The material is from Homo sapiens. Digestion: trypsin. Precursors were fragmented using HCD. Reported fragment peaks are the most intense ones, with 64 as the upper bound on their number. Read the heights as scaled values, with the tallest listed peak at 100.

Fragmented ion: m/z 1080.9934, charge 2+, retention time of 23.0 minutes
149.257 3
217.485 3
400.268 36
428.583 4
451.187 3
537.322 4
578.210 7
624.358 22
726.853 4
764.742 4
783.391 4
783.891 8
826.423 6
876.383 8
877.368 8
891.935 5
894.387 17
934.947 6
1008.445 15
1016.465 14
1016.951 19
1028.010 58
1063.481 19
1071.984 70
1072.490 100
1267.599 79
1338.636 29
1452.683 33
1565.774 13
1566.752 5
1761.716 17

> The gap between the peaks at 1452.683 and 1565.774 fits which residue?
They sit 113.091 apart, and that matches leucine or isoleucine (L/I) (residue mass 113.084).

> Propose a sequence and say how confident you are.
EYSSELNAPSQESDSHPRK
Match probability: 99%

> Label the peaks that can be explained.
400.268 y3+
537.322 y4+
624.358 y5+
826.423 y7+
1267.599 y11+
1338.636 y12+
1452.683 y13+
726.853 y13++
1565.774 y14+
783.391 y14++
934.947 y17++
1016.465 y18++
894.387 b8+
1761.716 b16+
578.210 b5-H2O+
876.383 b8-H2O+
877.368 b8-NH3+
1071.984 p-H2O++
1072.490 p-NH3++
783.891 y14++ isotope